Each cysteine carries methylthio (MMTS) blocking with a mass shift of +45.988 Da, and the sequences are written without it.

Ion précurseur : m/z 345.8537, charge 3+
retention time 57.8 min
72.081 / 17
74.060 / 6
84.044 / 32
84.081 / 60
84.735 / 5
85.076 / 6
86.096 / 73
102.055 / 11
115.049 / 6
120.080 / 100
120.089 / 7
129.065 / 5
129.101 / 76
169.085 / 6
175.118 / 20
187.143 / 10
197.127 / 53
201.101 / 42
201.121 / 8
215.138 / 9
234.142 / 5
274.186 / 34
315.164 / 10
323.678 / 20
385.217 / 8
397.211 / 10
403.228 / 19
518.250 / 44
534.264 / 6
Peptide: ELFKDEVR
Confidence in the match: confident, 99%
Modified residues: none; Share of listed intensity explained: 66%; Backbone bonds with an ion: 6 of 7; Protein: GMP synthase [glutamine-hydrolyzing] (GUA1, P38625); Observed mass: 1034.539 Da; Order not shown by the fragments: E1-L2
Peak labels: 72.08 = imm(V); 84.04 = imm(E-H2O); 84.08 = imm(K-NH3); 86.10 = imm(L/I); 102.06 = a1+; 120.08 = imm(F); 175.12 = y1+; 215.14 = a2+; 274.19 = y2+; 315.16 = y5-NH3++; 323.68 = y5++; 385.22 = y3-H2O+; 397.21 = y6++; 403.23 = y3+; 518.25 = y4+

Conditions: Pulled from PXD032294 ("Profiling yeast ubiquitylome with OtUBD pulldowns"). Organism of origin: Saccharomyces cerevisiae. The sample: material: whole cell lysate, affinity pulldown eluate; medium: YPD; time: mid-exponential phase. The digest was prepared with trypsin. The spectra were recorded on Q Exactive.